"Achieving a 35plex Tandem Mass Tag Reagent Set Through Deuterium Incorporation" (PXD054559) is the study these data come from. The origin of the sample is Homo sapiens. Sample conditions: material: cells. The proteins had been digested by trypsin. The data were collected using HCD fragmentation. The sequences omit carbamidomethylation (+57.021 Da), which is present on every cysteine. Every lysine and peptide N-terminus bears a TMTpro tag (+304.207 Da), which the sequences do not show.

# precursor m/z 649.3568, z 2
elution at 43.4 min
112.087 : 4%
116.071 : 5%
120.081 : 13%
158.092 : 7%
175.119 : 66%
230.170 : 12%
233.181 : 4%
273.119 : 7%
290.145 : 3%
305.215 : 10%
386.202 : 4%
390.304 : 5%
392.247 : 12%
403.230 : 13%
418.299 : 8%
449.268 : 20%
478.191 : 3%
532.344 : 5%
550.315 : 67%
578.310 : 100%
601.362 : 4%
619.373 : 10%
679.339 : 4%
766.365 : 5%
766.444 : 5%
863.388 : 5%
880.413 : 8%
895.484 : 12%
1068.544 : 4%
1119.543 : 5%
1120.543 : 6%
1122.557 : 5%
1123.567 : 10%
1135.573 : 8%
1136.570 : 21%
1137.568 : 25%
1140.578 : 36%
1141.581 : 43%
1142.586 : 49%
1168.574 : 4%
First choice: INSFELDR (99%)
PTMs: only the fixed ones; Molecular formula: C51[13C]7H93N13[15N]2O18; Intensity explained: 31%; Bond coverage: 7 of 7; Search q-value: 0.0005; Observed mass: 1296.699 Da; Order not fixed by the main ion series: none
Labelled peaks: {"175.119": "y1", "290.145": "y2", "403.230": "y3", "679.339": "y5", "766.365": "y6", "880.413": "y7", "418.299": "b1", "532.344": "b2", "619.373": "b3", "766.444": "b4", "895.484": "b5", "158.092": "y1-NH3", "273.119": "y2-NH3", "386.202": "y3-NH3", "863.388": "y7-NH3", "601.362": "b3-H2O", "390.304": "a1", "478.191": "int(NSFE)", "112.087": "immonium R-NH3", "120.081": "immonium F", "305.215": "cleaved tag"}